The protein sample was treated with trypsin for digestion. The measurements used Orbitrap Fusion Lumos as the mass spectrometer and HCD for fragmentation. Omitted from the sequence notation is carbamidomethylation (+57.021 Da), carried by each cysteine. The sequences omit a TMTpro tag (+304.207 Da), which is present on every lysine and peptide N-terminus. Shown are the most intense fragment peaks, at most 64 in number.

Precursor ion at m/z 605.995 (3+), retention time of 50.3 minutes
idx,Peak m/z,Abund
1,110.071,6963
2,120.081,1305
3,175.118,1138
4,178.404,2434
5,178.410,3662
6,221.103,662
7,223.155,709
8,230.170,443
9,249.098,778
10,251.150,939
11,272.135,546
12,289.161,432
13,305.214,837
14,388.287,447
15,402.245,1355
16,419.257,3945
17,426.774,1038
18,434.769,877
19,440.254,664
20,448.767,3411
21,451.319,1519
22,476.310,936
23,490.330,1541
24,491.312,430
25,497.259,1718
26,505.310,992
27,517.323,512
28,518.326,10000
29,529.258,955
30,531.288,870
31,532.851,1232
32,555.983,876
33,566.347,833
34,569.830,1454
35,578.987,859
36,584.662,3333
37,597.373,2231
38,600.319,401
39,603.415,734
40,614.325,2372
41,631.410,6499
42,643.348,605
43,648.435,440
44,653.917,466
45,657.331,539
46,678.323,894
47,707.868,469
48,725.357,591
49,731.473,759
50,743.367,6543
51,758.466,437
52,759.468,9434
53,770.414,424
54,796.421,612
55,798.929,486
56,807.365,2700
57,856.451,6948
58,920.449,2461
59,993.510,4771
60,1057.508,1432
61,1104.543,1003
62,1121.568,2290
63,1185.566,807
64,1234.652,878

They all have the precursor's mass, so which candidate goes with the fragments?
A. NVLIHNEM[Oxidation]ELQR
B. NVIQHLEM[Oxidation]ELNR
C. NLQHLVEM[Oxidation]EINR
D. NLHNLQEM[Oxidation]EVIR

Which one? B, NVIQHLEM[Oxidation]ELNR. Matched b and y ions: 5 for A, 19 for B, 11 for C and 4 for D.

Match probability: 0.99
Fragment matches:
imm(H): 110.07
y1: 175.12
internal-HL-CO: 223.16
internal-HL: 251.15
y2-NH3: 272.14
y2: 289.16
intact tag: 305.21
y3: 402.25
b1: 419.26
b5-NH3^2+: 440.25
b5^2+: 448.77
a2: 490.33
y8-CH4SO^2+: 497.26
b6^2+: 505.31
b2: 518.33
y8^2+: 529.26
y4: 531.29
b7^2+: 569.83
prec-CH4SO^3+: 584.66
prec-NH3^3+: 600.32
a3: 603.42
y5-CH4SO: 614.33
b3: 631.41
b8^2+: 643.35
y5: 678.32
b9^2+: 707.87
a4: 731.47
y6-CH4SO: 743.37
b4: 759.47
y6: 807.37
y7-CH4SO: 856.45
y7: 920.45
y8-CH4SO: 993.51
y8: 1057.51
y9-CH4SO: 1121.57
y9: 1185.57
y10-CH4SO: 1234.65